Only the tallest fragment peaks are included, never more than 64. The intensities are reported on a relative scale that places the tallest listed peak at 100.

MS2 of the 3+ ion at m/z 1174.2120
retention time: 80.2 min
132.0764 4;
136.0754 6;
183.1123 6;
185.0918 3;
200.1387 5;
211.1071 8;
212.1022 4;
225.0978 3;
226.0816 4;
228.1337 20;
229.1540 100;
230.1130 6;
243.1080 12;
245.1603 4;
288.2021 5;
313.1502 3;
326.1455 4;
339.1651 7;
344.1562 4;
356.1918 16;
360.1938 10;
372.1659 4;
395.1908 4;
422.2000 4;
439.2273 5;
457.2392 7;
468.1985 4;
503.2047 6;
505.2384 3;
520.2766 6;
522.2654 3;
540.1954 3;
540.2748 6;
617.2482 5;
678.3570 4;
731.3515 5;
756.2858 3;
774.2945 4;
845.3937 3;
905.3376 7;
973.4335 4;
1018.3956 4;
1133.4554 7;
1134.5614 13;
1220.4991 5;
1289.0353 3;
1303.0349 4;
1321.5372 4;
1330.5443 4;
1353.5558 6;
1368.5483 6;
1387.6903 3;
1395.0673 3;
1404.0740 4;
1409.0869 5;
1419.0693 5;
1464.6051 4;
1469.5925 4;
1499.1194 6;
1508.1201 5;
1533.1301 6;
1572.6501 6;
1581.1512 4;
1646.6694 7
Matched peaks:
| m/z | ion |
|---|---|
| 229.1540 | y2+ |
| 360.1938 | y3+ |
| 731.3515 | y6+ |
| 845.3937 | y7+ |
| 228.1337 | b2+ |
| 356.1918 | b3+ |
| 457.2392 | b4+ |
| 211.1071 | b2-NH3+ |
| 339.1651 | b3-NH3+ |
| 439.2273 | b4-H2O+ |
| 540.2748 | b5-H2O+ |
| 200.1387 | a2+ |
| 212.1022 | internal QT-H2O |
| 225.0978 | internal HS |
| 230.1130 | internal QT |
| 243.1080 | internal NQ |
| 326.1455 | internal NQT-H2O |
| 344.1562 | internal NQT |
| 372.1659 | internal HSF |
| 503.2047 | internal HSFM |
| 136.0754 | Imm-Y |
Shortlist:
* LNQTTFTATRPGVYYGQC[+57.0215]SEIC[+57.0215]GANHSFMPI (uncertain, 60%)
* another sequence or form (uncertain, 40%)
Neutral mass: 3519.614 Da

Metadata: Species sampled: Homo sapiens. Sample details: clinical group: histologically normal; time: fetal; material: liver; extract: basic reversed-phase peptide fractionation; method: basic reversed-phase fractionation, LTQ Orbitrap Elite; fraction: 20. Fragmentation | HCD.